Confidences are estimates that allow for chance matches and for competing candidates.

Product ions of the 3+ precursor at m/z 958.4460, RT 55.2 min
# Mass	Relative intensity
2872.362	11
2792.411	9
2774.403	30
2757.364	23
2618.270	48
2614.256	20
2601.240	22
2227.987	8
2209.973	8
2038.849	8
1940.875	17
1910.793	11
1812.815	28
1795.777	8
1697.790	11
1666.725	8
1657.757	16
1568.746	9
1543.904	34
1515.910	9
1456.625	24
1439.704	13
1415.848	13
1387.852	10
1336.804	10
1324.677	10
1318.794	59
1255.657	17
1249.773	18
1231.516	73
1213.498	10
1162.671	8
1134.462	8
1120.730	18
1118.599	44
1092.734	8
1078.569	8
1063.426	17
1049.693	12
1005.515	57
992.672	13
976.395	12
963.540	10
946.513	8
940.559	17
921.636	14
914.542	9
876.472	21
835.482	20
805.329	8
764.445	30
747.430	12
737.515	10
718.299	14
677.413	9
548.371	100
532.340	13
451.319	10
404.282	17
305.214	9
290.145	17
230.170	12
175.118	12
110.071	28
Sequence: [TMTpro]-VQSQEEIHS[Phospho]DEEDQASEPK[TMTpro]
Match probability: 99%
Competing matches: n/a
Chemical formula: C104[13C]14H188N27[15N]4O49P; Monoisotopic mass: 2872.3261 Da; Precursor error: -3.4 ppm; Bond coverage: 15 of 18; Protein's organism: Rattus norvegicus; Precursor neutral mass: 2872.316 Da; Residues the ladder does not order: S3-Q4, S9-E11
Labelled peaks:
548.371 y2
1005.515 b6
1118.599 b7
764.445 y4
1812.815 b13-H3PO4
110.071 Imm-H
876.472 b5
835.482 y5
1255.657 b8
1940.875 b14-H3PO4
404.282 b1
1657.757 y12-H3PO4
1439.704 b10-H3PO4
532.340 b2
747.430 b4
1697.790 b12-H3PO4
1910.793 b13
1324.677 b9-H3PO4
451.319 y1
963.540 y6
305.214 intact tag
1568.746 b11-H3PO4
677.413 y3
1078.569 y7
2227.987 b17-H3PO4
946.513 y6-NH3
1666.725 b11
2038.849 b14
1795.777 b12

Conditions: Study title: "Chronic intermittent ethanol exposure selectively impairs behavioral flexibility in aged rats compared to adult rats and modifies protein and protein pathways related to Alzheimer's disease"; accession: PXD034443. The origin of the sample is Rattus norvegicus. The proteins were cleaved with trypsin. MS/MS acquired on Q Exactive HF.